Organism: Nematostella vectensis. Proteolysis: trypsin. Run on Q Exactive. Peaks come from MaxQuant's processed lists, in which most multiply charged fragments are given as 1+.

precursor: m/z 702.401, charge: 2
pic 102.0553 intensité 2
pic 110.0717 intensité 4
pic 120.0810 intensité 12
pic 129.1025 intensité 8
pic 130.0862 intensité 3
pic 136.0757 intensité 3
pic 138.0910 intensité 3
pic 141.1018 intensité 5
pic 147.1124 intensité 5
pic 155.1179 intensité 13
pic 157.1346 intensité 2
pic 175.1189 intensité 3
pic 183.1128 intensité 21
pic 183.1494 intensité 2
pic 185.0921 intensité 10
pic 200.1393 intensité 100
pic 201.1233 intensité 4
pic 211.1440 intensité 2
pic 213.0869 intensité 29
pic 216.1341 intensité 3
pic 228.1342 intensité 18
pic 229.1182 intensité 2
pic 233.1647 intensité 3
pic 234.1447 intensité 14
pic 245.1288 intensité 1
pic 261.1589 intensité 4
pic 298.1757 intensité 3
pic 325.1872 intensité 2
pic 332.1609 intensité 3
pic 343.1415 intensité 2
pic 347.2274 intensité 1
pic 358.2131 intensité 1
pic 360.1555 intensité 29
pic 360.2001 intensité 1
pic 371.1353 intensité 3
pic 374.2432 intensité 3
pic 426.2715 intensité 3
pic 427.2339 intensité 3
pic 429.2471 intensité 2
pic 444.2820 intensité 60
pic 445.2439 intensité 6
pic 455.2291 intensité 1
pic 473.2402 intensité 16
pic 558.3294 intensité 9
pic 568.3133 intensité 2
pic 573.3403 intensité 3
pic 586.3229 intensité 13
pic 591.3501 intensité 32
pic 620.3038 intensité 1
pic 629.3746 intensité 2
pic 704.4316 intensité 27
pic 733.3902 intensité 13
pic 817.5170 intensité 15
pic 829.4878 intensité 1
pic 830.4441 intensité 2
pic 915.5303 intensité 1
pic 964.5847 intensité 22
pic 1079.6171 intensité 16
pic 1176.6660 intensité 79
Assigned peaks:
120.0810  imm. F
129.1025  y1-H2O
130.0862  y1-NH3
147.1124  y1
183.1128  int(LS-H2O)
183.1494  int(LP-CO)
185.0921  int(PD-CO)
200.1393  a2
201.1233  int(LS)
211.1440  int(LP)
213.0869  int(PD)
216.1341  y2-H2O
228.1342  b2
233.1647  int(FL-CO)
234.1447  y2
245.1288  int(FP)
261.1589  int(FL)
298.1757  int(PLS)
325.1872  b3
347.2274  y3
358.2131  int(LFP)
360.1555  int(PDF)
374.2432  int(FLL)
426.2715  y4-H2O
444.2820  y4
445.2439  int(FPLS)
473.2402  int(LPDF)
573.3403  y5-H2O
586.3229  int(PDFLL)
591.3501  y5
704.4316  y6
733.3902  int(PDFLLF)
817.5170  y7
964.5847  y8
1079.6171  y9
1176.6660  y10
Peptide call: NLPDFLLFPLSK, 0.99
Mods: none; Explained intensity: 89%; Protein match: UBC core domain-containing protein (NEMVEDRAFT_v1g198482, A7RKM3); Protein positions: 989-1000; Taxon: Nematostella vectensis; Order taken from the database: N1-L2